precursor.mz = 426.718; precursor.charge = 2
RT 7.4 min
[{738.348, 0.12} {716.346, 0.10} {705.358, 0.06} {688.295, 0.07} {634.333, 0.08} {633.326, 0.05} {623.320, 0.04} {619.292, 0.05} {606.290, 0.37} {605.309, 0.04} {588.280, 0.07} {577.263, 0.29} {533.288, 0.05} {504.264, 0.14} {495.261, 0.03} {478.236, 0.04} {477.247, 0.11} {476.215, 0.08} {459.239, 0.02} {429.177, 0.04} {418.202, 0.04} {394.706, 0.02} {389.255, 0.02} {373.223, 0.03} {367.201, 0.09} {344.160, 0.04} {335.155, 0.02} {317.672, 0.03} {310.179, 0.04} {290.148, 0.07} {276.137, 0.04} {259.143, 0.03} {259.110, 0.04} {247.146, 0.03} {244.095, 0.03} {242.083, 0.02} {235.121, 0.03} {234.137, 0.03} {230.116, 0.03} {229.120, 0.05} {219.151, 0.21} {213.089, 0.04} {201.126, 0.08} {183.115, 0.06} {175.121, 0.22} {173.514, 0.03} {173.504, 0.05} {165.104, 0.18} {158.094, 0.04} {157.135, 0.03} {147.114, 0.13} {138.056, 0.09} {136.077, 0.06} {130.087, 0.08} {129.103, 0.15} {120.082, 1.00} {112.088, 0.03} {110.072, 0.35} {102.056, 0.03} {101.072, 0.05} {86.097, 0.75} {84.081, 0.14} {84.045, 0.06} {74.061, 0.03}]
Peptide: FVESNTR
Match probability: 0.98
Cleavages seen: 5 of 6; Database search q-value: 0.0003; Protein: Suppressor protein STM1 (STM1, P39015); Location: 213-219; Measured neutral mass: 851.421 Da; Termini: one end was not made by the enzyme; Order not fixed by the main ion series: S4-N5
Assigned peaks: 120.082 [imm F]; 606.290 [y5]; 577.263 [b5]; 175.121 [y1]; 219.151 [a2]; 477.247 [y4]; 588.280 [y5-18]; 705.358 [y6]; 84.045 [imm E-18]; 418.202 [prec-17(2+)]; 158.094 [y1-17]; 112.088 [imm R-17]; 74.061 [imm T]; 259.143 [y2-17]; 247.146 [b2]; 102.056 [imm E]; 459.239 [y4-18]

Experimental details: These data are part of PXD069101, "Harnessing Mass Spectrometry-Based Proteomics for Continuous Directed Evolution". The sample comes from Saccharomyces cerevisiae. The sample: method: nano C18 LC, Orbitrap Fusion DDA, label-free. Proteins were cut into peptides with trypsin. Precursor fragmentation: HCD.